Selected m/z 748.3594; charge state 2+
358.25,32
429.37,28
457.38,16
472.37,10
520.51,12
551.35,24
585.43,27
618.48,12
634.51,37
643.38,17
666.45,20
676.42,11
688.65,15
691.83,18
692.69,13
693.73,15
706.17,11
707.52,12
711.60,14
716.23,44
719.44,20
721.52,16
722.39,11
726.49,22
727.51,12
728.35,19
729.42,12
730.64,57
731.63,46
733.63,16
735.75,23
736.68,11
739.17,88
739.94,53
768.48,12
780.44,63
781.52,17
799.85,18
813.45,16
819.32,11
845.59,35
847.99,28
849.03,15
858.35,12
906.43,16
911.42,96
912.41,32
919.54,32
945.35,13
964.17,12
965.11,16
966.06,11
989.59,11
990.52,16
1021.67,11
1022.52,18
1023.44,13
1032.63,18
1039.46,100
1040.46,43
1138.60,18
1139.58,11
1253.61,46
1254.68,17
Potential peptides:
1) LEDVQMNDFGTVK [99%]
Theoretical neutral mass: 1494.7024 Da | Error: +1.2 ppm | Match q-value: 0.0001 | Neutral mass: 1494.704 Da | Residues the ladder does not order: F9-K13
Ions assigned:
b3 358.25
a4 429.37
b4 457.38
y9 2+ 520.51
y5 551.35
b5 585.43
y6 666.45
y12 2+ 691.83
b6 716.23
precursor-H2O 2+ 739.17
y7 780.44
y7 M+1 781.52
b7-NH3 813.45
y8 911.42
y8 M+1 912.41
b8 945.35
y9-NH3 1022.52
y9-NH3 M+1 1023.44
y9 1039.46
y9 M+1 1040.46
y10 1138.60
y10 M+1 1139.58
y11 1253.61
y11 M+1 1254.68

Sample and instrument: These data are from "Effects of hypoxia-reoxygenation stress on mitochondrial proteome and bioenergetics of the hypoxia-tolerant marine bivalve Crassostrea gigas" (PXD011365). The sample was sourced from Magallana gigas. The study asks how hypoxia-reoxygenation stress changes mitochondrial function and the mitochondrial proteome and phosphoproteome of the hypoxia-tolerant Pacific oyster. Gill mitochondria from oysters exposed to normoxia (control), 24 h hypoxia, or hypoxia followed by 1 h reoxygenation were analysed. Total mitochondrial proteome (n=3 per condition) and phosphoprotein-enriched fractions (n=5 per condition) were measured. The sample: material: gill mitochondria; extract: phosphoprotein-enriched mitochondrial proteins. The protein sample was treated with trypsin for digestion. Method used for fragmentation: CID. Expect fragment mass errors of up to 0.5 m/z.